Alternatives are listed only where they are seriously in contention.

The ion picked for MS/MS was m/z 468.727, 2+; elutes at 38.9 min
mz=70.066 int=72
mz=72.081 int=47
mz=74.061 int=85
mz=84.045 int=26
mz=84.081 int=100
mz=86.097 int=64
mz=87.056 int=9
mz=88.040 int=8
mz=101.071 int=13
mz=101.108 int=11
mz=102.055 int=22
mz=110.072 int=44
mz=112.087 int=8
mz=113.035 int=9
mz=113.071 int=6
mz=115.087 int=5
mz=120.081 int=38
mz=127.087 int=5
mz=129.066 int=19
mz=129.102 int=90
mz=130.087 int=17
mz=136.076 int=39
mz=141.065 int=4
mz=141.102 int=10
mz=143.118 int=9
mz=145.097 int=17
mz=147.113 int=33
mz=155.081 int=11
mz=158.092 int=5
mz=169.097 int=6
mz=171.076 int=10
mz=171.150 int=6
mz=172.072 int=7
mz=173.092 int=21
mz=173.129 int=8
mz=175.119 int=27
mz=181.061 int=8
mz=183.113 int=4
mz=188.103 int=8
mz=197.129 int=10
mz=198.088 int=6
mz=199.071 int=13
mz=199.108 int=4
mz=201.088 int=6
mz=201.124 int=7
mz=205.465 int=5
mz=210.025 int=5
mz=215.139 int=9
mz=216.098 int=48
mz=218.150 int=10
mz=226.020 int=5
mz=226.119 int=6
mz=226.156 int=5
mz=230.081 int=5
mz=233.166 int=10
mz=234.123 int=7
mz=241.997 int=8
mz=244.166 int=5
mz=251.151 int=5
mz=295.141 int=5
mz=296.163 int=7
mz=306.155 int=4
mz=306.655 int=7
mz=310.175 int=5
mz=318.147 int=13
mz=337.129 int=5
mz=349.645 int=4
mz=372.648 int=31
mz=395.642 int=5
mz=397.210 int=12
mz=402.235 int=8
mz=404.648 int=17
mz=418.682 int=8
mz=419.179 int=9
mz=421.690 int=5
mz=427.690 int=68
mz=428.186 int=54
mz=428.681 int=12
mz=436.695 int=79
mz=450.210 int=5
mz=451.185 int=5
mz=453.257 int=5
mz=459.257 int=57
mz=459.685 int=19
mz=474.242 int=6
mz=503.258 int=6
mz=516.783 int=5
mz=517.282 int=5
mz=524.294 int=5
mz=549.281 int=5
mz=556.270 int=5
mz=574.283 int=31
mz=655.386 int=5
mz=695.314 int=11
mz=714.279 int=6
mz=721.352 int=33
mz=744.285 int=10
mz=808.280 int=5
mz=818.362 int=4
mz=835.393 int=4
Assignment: TNFDGPSAK, 0.99
PTMs: none | Protein: EKC/KEOPS complex subunit GON7 (GON7, Q9BXV9) | Location: 86-94 | Organism: Homo sapiens | Order not shown by the fragments: P6-S7
Peak assignments: 70.066 = imm P; 74.061 = a1; 84.081 = imm K-17; 87.056 = imm N; 88.040 = imm D; 101.108 = imm K; 120.081 = imm F; 129.102 = y1-18; 130.087 = y1-17; 147.113 = y1; 188.103 = a2; 198.088 = b2-18; 199.071 = b2-17; 201.124 = y2-17; 216.098 = b2; 218.150 = y2; 402.235 = y4; 459.257 = y5; 556.270 = y6-18; 574.283 = y6; 721.352 = y7; 818.362 = y8-17; 835.393 = y8

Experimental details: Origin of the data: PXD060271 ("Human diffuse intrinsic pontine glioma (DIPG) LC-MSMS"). Material from Homo sapiens was analysed. Digested with trypsin. Measured on Q Exactive HF (HCD).